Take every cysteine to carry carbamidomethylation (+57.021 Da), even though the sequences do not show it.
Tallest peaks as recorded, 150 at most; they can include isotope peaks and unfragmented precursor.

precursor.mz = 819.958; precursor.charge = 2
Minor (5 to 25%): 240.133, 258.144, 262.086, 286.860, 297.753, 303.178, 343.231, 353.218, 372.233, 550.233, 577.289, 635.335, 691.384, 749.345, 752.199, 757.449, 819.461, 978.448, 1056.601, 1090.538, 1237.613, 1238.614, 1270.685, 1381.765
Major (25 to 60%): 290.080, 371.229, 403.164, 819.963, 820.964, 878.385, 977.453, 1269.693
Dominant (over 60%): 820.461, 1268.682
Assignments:
* 303.178 = y2
* 757.449 = y6
* 1056.601 = y9
* 1268.682 = y11
* 1381.765 = y12
* 691.384 = y12²⁺
* 258.144 = b2
* 371.229 = b3
* 240.133 = b2-H2O
* 353.218 = b3-H2O
* 343.231 = a3
* 372.233 = b3 13C
* 1269.693 = y11 13C
Shortlist:
1. KEIPDAEVVLIEQR: 0.90
Explained intensity: 39%
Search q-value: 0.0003
Taxon: Aquifex aeolicus
Neutral mass: 1637.901 Da
Likely interfering peptide: CEIFLVEGDSAGGSAK, 2+, precursor 820.38. Ions: b2 290.080, b3 403.164, b4 550.233, y7 577.289, y9 749.345, y10 878.385, y11 977.453, y12 1090.538

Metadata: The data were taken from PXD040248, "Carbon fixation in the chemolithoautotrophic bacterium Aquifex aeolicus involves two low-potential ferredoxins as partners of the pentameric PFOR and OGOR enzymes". The biological material was derived from Aquifex aeolicus. Conditions of this sample: strain: VF5; material: cells; medium: SME mineral medium with H2/CO2 and thiosulfate; time: late exponential phase; extract: soluble fraction. The protein sample was treated with trypsin for digestion. Instrument and fragmentation method: Q Exactive, HCD.